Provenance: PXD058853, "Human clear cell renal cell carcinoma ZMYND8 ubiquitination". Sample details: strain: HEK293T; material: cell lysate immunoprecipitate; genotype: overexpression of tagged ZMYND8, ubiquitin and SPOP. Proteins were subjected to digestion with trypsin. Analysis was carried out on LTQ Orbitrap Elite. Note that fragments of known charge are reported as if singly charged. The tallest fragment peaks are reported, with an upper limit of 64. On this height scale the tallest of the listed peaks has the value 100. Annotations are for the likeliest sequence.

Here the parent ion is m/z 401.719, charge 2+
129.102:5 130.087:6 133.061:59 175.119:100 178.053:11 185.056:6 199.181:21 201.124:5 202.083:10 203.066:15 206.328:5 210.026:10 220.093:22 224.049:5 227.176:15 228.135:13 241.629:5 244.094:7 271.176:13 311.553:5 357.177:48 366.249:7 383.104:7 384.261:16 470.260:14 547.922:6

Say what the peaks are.
133.061 [y1], 199.181 [internal-IL-28], 201.124 [internal-LS], 202.083 [y2-18], 203.066 [y2-17], 220.093 [y2], 227.176 [internal-IL], 228.135 [b2], 244.094 [internal-NE], 357.177 [b3], 470.260 [b4]

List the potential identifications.
INEILSN
P(correct): 0.98
Other contenders: none

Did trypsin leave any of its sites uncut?
No missed cleavages.

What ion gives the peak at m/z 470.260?
Peak at m/z 470.260, assigned b4: the first 4 residues (INEI), charge 1+.

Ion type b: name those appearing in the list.
b2, b3 and b4.